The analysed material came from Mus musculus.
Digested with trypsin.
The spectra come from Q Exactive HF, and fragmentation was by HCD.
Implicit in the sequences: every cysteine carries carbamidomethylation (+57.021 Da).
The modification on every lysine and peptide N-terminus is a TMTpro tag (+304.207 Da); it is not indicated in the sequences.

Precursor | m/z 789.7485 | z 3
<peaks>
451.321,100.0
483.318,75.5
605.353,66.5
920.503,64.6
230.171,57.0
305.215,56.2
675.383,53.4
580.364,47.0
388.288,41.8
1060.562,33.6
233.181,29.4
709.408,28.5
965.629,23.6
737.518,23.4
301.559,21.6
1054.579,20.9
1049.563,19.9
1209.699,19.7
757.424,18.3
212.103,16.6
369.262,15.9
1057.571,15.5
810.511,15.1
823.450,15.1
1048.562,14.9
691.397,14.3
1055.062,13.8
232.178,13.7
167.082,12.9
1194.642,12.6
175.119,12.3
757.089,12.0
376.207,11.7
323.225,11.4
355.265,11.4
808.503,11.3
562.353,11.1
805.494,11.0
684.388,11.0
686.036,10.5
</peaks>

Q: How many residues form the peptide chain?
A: It contains 12 residues.

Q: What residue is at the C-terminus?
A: Residue: lysine (K).

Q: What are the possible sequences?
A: KLDEDAS(ph)PNEEK [99%]

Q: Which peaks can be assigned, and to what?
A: y1 (451.32), y2 (580.36), y3 (709.41), y4 (823.45), y5 (920.50), b1 (737.52), b1²⁺ (369.26), b3 (965.63), b3²⁺ (483.32), b5 (1209.70), b5²⁺ (605.35), y2-H2O (562.35), y3-H2O (691.40), y7-H3PO4 (1060.56), b7-H3PO4²⁺ (675.38), prec-H3PO4³⁺ (757.09), int. PN (212.10), whole tag (305.22), prec-H3PO4³⁺ isotope (757.42)

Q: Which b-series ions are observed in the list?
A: b1, b3 and b5.

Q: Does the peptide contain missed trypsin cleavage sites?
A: 1 altogether: after K1.

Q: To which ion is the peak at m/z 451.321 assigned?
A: For m/z 451.321, the assignment is y1: the last residue (K), charge 1+.